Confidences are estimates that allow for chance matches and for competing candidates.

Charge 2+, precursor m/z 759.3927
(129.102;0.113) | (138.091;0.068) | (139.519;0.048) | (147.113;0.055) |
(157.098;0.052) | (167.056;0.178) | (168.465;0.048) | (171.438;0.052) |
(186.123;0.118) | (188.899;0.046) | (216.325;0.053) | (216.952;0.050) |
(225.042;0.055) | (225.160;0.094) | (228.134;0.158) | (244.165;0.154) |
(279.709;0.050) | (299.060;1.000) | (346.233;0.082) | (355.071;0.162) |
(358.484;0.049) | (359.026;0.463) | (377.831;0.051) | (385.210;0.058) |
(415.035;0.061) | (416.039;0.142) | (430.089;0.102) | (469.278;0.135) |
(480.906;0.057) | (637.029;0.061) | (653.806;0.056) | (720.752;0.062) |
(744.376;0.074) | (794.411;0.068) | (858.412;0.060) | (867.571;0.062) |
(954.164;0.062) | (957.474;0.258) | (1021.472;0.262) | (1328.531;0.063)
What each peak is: 129.102 -> a2, 147.113 -> y1, 157.098 -> b2, 244.165 -> y2, 469.278 -> y4, 744.376 -> y7, 858.412 -> y8, 1021.472 -> y9
Leading candidate: GVLNIYNAGM[Oxidation]PQPK
Probability correct: 99%
Formula: C67H108N18O20S
Bond coverage: 7 of 13
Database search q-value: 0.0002
Source protein: Methylamine utilization protein MauG (SAMN05444388_10944, A0A1M5RXI6)
Protein's organism: Flavobacterium johnsoniae
Measured neutral mass: 1516.771 Da

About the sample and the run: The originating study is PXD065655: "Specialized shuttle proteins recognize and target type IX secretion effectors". Species sampled: Flavobacterium johnsoniae. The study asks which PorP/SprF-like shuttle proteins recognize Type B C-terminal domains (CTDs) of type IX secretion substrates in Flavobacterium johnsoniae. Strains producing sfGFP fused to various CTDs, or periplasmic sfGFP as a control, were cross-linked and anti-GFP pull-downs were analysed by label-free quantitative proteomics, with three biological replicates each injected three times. Conditions of this sample: strain: CJ1827 (streptomycin-resistant derivative of ATCC 17061); material: cell lysate; medium: Casitone Yeast Extract (CYE); extract: anti-GFP co-immunoprecipitation after DSSO cross-linking. Protease: trypsin. Recorded on Q Exactive Plus. Peaks come from MaxQuant's processed lists, in which most multiply charged fragments are given as 1+.